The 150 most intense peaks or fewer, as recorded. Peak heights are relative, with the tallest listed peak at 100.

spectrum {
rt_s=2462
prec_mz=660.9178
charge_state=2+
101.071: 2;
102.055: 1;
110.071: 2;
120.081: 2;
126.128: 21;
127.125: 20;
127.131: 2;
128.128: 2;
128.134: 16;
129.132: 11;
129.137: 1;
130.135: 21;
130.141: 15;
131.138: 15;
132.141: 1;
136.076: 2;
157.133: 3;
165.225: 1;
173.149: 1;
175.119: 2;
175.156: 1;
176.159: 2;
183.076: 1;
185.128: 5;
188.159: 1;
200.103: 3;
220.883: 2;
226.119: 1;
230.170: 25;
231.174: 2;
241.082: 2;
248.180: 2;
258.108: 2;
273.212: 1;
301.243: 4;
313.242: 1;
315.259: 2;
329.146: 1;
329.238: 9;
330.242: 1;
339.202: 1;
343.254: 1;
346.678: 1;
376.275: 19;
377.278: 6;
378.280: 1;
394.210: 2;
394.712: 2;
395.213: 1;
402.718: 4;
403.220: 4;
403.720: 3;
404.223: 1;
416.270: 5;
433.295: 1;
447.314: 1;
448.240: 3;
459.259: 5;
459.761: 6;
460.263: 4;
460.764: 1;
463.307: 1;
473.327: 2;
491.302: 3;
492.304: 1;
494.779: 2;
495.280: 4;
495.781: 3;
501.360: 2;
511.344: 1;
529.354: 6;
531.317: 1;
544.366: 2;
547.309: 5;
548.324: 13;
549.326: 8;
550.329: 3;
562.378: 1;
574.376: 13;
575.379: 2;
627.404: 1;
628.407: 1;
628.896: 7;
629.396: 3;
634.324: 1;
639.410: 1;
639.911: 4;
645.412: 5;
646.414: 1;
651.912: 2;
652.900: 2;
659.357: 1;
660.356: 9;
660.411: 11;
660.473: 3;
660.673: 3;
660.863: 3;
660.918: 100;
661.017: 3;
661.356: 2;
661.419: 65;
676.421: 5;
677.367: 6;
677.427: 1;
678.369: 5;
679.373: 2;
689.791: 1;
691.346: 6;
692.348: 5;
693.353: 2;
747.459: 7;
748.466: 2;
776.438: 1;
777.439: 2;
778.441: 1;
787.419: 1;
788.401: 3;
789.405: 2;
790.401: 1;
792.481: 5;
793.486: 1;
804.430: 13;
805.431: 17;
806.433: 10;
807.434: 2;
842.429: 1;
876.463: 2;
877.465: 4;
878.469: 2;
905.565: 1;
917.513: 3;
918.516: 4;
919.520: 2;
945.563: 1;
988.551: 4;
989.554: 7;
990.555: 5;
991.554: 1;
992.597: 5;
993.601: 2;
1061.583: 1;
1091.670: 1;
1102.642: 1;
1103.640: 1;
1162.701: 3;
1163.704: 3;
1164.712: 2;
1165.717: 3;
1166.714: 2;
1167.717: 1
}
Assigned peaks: 376.28 = y1; 574.38 = y3; 645.41 = y4; 792.48 = y5; 905.57 = y6; 992.60 = y7; 329.24 = b1; 416.27 = b2; 529.35 = b3; 676.42 = b4; 747.46 = b5; 945.56 = b7; 627.40 = y4-H2O; 511.34 = b3-H2O; 301.24 = a1; 501.36 = a3; 651.91 = parent-H2O++; 660.92 = parent++; 120.08 = Imm-F; 230.17 = tag ion; 126.13 = tag reporter; 127.13 = tag reporter; 127.13 = tag reporter; 128.13 = tag reporter; 128.13 = tag reporter; 129.13 = tag reporter; 129.14 = tag reporter; 130.14 = tag reporter; 130.14 = tag reporter; 131.14 = tag reporter; 132.14 = tag reporter 13C; 231.17 = tag ion 13C; 330.24 = b1 13C; 377.28 = y1 13C; 378.28 = y1 13C2; 575.38 = y3 13C; 646.41 = y4 13C; 661.42 = parent++ 13C; 677.43 = b4 13C; 748.47 = b5 13C; 793.49 = y5 13C; 993.60 = y7 13C
Sequence: (+229.16)-VSIFAPTK(+229.16)
Confidence: almost certain, 99%
Not ruled out: none close
Modifications: a TMT 6/10/11-plex tag on the N-terminus and a TMT 6/10/11-plex tag on K8
Formula: C57[13C]8H107N11[15N]2O15
Theoretical neutral mass: 1319.8219 Da
Precursor error: -0.6 ppm
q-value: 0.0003
Order not fixed by the main ion series: P6-T7
Another precursor seems to contribute: (+229.16)-STSEGLIALAQEGDK(+229.16) [z=3] - 491.30 = y2; 548.32 = y3; 634.32 = b4; 677.37 = y4; 691.35 = b5; 804.43 = b6; 876.46 = y6; 917.51 = b7; 988.55 = b8

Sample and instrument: The analysed material came from Oceanidesulfovibrio marinus. The sample: run type: fraction series; strain: CS1; material: cells. The digestion used trypsin. Fragment spectra were generated by HCD and measured on Q Exactive Plus.